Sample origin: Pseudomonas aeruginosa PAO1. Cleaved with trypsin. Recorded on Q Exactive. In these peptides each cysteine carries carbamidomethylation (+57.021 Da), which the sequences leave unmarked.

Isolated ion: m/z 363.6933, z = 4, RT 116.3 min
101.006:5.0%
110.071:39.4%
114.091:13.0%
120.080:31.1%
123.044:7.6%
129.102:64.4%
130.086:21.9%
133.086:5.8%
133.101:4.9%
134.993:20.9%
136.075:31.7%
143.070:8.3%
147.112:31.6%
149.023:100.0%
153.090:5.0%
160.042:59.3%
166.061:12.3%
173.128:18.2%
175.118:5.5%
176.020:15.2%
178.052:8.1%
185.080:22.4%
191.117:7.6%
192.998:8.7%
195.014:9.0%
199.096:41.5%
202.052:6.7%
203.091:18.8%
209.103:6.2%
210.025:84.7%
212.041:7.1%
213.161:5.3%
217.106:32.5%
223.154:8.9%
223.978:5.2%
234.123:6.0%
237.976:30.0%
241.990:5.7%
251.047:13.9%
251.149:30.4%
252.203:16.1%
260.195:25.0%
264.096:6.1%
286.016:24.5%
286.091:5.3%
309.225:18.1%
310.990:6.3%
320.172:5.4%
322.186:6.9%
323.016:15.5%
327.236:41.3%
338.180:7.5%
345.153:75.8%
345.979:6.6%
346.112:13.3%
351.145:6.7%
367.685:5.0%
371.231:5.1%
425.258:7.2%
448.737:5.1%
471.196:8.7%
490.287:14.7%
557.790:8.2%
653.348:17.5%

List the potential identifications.
SLHAFDKYTELK
Confidence: almost certain
Close rivals: -

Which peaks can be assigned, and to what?
- 110.071: immonium H
- 120.080: immonium F
- 129.102: y1-H2O
- 130.086: y1-NH3
- 136.075: immonium Y
- 147.112: y1
- 173.128: a2
- 260.195: y2
- 320.172: b3-H2O
- 322.186: int LHA
- 338.180: b3
- 371.231: y3-H2O
- 448.737: y7 2+
- 471.196: int HAFD
- 490.287: y4
- 557.790: y9 2+
- 653.348: y5